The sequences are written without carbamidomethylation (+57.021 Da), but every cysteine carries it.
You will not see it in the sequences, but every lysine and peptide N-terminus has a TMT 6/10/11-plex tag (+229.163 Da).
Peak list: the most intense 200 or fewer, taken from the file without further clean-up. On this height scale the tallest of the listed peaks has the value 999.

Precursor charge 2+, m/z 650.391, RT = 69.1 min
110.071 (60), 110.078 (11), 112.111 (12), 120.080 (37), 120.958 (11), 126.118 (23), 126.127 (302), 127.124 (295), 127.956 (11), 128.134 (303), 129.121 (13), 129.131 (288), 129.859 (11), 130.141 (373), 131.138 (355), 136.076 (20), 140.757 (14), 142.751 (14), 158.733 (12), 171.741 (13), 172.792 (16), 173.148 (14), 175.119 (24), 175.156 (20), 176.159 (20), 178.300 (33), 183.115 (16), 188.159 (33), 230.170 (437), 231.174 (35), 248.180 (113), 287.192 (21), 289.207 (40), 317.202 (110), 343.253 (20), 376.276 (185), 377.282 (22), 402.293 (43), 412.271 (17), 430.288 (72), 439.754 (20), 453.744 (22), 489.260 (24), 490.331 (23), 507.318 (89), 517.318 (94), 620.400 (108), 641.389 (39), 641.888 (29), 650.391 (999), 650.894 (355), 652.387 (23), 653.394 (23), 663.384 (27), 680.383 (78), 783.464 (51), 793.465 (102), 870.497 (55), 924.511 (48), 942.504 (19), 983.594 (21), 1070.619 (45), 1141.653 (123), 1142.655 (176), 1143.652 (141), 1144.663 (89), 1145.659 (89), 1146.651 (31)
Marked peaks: y1 +K (376.276); y2 +M (507.318); y3 +L (620.400); y4 +Y (783.464); y5 +S (870.497); b1 +S (317.202); b2 +L (430.288); b3 +S (517.318); b4 +Y (680.383); b5 +L (793.465); b6 +M (924.511); b2-H2O (412.271); a1 (289.207); a2 (402.293); a4 (652.387); prec-H2O(2+) (641.389); prec(2+) (650.391); imm. Y (136.076); intact tag (230.170); reporter ion (126.118); reporter ion (126.127); reporter ion (127.124); reporter ion (128.134); reporter ion (129.131); reporter ion (130.141); reporter ion (131.138); intact tag 13C (231.174); y1 13C (377.282); prec-H2O(2+) 13C (641.888); prec(2+) 13C (650.894)
Candidate: SLSYLMK
ID confidence: 99%
Alternatives: none close
Modified residues: only the fixed ones
Molecular formula: C54[13C]8H104N10[15N]2O15S
Explained intensity: 78%
Bonds covered: 6 of 6
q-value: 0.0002

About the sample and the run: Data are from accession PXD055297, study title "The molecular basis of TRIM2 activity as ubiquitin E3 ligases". The study covers Homo sapiens and Mus musculus. The sample: method: TMT isobaric labelling, high pH reversed-phase fractionation, nanoLC-MS/MS DDA; fraction: fraction 7. The digesting enzyme was trypsin. Which fragmentation method? HCD.